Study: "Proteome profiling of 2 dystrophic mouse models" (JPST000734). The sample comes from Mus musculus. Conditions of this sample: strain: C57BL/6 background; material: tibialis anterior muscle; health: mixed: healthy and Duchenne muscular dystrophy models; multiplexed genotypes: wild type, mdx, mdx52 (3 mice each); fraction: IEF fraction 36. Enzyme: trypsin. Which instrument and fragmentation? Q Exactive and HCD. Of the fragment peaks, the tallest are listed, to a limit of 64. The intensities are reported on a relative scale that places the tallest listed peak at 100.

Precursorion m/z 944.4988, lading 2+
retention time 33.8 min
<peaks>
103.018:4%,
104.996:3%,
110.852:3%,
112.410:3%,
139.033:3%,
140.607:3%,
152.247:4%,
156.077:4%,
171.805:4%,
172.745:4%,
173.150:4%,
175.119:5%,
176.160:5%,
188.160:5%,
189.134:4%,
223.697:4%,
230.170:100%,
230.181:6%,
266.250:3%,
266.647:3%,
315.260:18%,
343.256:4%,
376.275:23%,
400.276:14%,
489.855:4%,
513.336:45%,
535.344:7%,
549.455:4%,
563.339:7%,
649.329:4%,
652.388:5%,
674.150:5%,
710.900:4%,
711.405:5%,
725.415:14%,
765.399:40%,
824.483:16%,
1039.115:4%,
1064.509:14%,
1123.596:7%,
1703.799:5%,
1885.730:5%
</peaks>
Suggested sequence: (tmt)-IGYSDPSDVPDK(tmt)H [99%]
Modifications: a TMT 6/10/11-plex tag on the N-terminus and a TMT 6/10/11-plex tag on K12
Elemental formula: C78[13C]8H132N18[15N]2O27
Precursor error: +2.7 ppm
Share of listed intensity explained: 68%
Cleavages seen: 8 of 12
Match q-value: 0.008
From protein: Titin (Ttn, A2ASS6)
Protein positions: 21459-21471
Measured neutral mass: 1886.983 Da
Order not shown by the fragments: S4-D5, P6-D8, P10-D11
Explained peaks:
ion	m/z
y1	156.08
y2	513.34
y4	725.42
y5	824.48
y8	1123.60
b1	343.26
b2	400.28
b3	563.34
b5	765.40
b8	1064.51
a1	315.26
a3	535.34
cleaved tag	230.17